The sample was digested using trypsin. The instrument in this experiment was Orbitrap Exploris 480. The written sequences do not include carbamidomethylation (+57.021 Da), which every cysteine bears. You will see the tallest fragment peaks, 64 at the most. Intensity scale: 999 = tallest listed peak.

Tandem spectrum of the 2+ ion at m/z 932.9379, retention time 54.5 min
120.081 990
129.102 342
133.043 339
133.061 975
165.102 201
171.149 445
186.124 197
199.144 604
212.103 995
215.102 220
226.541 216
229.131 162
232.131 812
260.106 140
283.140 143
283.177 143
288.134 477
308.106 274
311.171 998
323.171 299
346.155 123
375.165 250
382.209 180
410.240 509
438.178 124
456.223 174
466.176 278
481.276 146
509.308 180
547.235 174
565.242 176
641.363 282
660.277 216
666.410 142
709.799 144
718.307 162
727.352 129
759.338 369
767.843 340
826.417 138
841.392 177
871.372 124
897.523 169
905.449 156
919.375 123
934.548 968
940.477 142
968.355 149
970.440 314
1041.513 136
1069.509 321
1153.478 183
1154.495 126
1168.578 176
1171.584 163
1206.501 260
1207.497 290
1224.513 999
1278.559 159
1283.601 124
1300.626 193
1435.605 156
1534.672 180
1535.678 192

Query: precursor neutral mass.
Computed: 1863.861 Da. Method: (m/z − 1.00728) × 2.

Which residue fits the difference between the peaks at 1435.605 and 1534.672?
The gap equals 99.067 and corresponds to valine (V), which has a residue mass of 99.068.

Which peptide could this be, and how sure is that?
{"GTFCVENCGKAPNVVVN": 0.99}

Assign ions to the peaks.
133.06,y1
232.13,y2
641.36,y6
897.52,y9
1171.58,y11
1300.63,y12
466.18,b4
565.24,b5
968.36,b8
1153.48,b10
1224.51,b11
1435.61,b13
718.31,b13++
1534.67,b14
767.84,b14++
215.10,y2-NH3
1283.60,y12-NH3
288.13,b3-H2O
547.24,b5-H2O
1206.50,b11-H2O
1207.50,b11-NH3
709.80,b13-NH3++
759.34,b14-NH3++
438.18,a4
171.15,internal VV-CO
186.12,internal GK
199.14,internal VV
212.10,internal PN
260.11,internal CV
283.14,internal APN
308.11,internal FC
311.17,internal PNV
346.16,internal CGK
382.21,internal APNV
410.24,internal PNVV
509.31,internal PNVVV
120.08,imm. F
133.04,imm. C(cam)
1535.68,b14 iso1

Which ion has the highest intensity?
That's b11 at m/z 1224.513, in other words the first 11 residues (GTFCVENCGKA), charge 1+.